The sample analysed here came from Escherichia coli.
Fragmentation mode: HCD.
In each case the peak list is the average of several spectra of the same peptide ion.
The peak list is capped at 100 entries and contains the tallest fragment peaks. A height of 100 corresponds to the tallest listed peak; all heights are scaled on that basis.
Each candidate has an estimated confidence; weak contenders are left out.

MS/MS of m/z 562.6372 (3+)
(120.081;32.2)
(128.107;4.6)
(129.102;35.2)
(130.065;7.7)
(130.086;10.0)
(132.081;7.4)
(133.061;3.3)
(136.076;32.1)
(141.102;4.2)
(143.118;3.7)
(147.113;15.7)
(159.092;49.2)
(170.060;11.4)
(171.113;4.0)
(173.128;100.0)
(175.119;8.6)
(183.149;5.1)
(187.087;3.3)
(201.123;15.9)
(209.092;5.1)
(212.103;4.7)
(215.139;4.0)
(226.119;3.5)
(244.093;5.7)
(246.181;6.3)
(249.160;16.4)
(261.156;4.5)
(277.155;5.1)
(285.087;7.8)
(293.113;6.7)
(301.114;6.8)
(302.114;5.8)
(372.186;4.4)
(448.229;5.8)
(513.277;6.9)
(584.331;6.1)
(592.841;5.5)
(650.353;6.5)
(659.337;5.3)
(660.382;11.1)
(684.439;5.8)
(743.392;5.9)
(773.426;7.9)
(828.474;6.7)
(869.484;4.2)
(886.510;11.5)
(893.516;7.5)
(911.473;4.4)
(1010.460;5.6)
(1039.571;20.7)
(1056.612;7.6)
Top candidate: SLWDQGIILRDQNK [99%]
PTMs: none; Formula: C74H120N22O23; Theoretical neutral mass: 1684.8897 Da; Organism: Escherichia coli; Order taken from the database: S1-L2, G6-I7, L9-Q12
Labelled peaks:
129.102	y(1)-H2O
130.086	y(1)-NH3
143.118	int. GI-CO
147.113	y(1)
159.092	W immonium
171.113	int. GI
173.128	a(2)
201.123	b(2)
244.093	int. DQ
261.156	y(2)
301.114	int. DQG
302.114	int. WD
372.186	y(3)-NH3
513.277	int. LRDQ
584.331	y(10)-NH3^2
592.841	y(10)^2
650.353	y(11)^2
743.392	y(12)^2
773.426	y(6)
869.484	y(7)-NH3
886.510	y(7)
1056.612	y(9)